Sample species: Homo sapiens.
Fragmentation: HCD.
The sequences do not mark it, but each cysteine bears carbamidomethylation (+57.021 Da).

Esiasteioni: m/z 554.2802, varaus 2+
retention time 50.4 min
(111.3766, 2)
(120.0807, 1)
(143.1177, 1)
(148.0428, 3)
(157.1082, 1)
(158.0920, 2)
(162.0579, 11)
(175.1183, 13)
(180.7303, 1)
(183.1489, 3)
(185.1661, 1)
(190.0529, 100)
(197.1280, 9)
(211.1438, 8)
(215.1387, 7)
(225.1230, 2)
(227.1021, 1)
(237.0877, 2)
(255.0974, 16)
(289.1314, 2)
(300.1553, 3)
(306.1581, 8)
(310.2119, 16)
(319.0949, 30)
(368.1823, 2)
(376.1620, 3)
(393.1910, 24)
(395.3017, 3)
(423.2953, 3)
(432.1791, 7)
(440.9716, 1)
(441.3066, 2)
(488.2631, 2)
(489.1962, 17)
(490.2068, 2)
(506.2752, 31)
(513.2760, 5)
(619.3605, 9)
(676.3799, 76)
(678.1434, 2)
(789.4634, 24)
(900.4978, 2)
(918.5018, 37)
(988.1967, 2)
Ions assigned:
m/z 175.12: y1 +R
m/z 306.16: y2 +M
m/z 393.19: y3 +S
m/z 506.28: y4 +L
m/z 619.36: y5 +L
m/z 676.38: y6 +G
m/z 789.46: y7 +L
m/z 918.50: y8 +E
m/z 190.05: b1 +[Acetyl]-M[Oxidation]
m/z 319.09: b2 +E
m/z 432.18: b3 +L
m/z 489.20: b4 +G
m/z 157.11: y1-H2O
m/z 158.09: y1-NH3
m/z 289.13: y2-NH3
m/z 376.16: y3-NH3
m/z 488.26: y4-H2O
m/z 900.50: y8-H2O
m/z 255.10: b2-CH4SO
m/z 368.18: b3-CH4SO
m/z 162.06: a1
m/z 300.16: int. ELG
Call: [Acetyl]-M[Oxidation]ELGLLSMR (0.99)
Modifications: acetylation on the N-terminus and oxidation on M1; Formula: C46H82N12O15S2; Monoisotopic mass: 1106.5464 Da; Mass error: -0.5 ppm; Bonds covered: 8 of 8; Protein: Inactive peptidyl-prolyl cis-trans isomerase FKBP6 (FKBP6, O75344); Measured neutral mass: 1106.546 Da; Order not fixed by the main ion series: none